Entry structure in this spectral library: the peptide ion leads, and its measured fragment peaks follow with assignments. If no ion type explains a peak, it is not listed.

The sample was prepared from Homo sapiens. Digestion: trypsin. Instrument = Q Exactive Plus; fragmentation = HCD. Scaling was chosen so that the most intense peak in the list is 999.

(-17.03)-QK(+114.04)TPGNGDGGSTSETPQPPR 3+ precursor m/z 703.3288
175.119|159 y(1)
226.120|154 internal PQ
269.125|95 internal PGN
272.172|222 y(2)
297.670|260 y(5)^2
352.196|123 y(3)-17
354.178|266 b(2)
369.224|579 y(3)
437.217|92 b(3)-18
441.172|126 internal PGNGD
455.226|558 b(3)
456.236|89 y(8)^2
594.338|999 y(5)
824.425|282 y(7)
893.449|108 y(8)-18
911.459|332 y(8)
1009.435|100 b(10)
1012.506|140 y(9)
1213.580|85 y(12)
P(correct): 99%